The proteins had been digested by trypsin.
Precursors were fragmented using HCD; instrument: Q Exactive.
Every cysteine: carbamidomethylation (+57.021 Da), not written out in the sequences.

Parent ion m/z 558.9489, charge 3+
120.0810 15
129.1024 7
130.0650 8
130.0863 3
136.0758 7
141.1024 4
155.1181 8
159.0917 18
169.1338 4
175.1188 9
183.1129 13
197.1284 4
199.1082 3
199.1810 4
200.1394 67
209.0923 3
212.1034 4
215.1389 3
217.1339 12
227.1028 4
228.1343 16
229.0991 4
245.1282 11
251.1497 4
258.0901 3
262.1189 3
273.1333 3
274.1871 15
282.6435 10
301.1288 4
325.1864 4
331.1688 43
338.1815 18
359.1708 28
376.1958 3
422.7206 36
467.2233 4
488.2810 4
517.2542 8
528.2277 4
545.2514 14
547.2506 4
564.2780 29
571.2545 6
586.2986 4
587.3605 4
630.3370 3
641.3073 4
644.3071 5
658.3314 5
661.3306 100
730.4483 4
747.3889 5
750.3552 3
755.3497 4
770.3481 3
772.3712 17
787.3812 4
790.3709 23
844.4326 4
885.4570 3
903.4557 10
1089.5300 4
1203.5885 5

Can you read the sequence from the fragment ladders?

The precursor is at m/z 558.9489, its charge is 3+, and its neutral mass is 1673.825 Da.

Here is the y series, read from the C-terminus and starting from water plus a proton (19.018):
y1 175.1188: +156.1010 = R
y2 338.1815: +163.0627 = Y
y3 467.2233: +129.0418 = E
y4 564.2780: +97.0547 = P
y5 661.3306: +97.0526 = P
y6 790.3709: +129.0403 = E
y7 903.4557: +113.0848 = L/I
y8 1089.5300: +186.0743 = W
y9 1203.5885: +114.0585 = N
MH+ exceeds the last y ion by 471.24, corresponding to a stretch of undetermined residues

Stepping through the b ions from the N-terminus, beginning from a proton (1.007):
b2 228.1343: +227.1270 = a gap, perhaps A + R, or L/I + N, or Q + V
b3 325.1864: +97.0521 = P
b5 586.2986: +261.1122 = a gap, perhaps F + N
b6 772.3712: +186.0726 = W
b7 885.4570: +113.0858 = L/I

Across the two ladders, b 325.1864 to the complement of y 1203.5885: 147.06 = F

Together the steps give {227.1270}PFNWLEPPEYR, with each open stretch written as its mass. I and L are not distinguished.

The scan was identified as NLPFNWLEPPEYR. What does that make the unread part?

227.1270 Da is NL, whose residues add up to 227.127.
The peptide's calculated mass is 1673.820 Da.

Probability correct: 0.99
Interpreted peaks:
* 661.33 = y5
* 200.14 = a2
* 331.17 = y5++
* 564.28 = y4
* 359.17 = int PFN
* 790.37 = y6
* 338.18 = y2
* 159.09 = imm. W
* 772.37 = b6
* 228.13 = b2
* 120.08 = imm. F
* 545.25 = int PFNW
* 217.13 = int PF-CO
* 245.13 = int PF
* 282.64 = y4++
* 903.46 = y7
* 175.12 = y1
* 136.08 = imm. Y
* 658.33 = int PFNWL
* 1203.59 = y9
* 644.31 = y5-NH3
* 787.38 = int PFNWLE
* 325.19 = b3
* 301.13 = int NW
* 755.35 = b6-NH3
* 227.10 = int EP
* 467.22 = y3
* 547.25 = y4-NH3
* 1089.53 = y8
* 586.30 = b5
* 273.13 = int NW-CO
* 885.46 = b7
* 199.11 = int EP-CO
* 209.09 = int EP-H2O
* 262.12 = int FN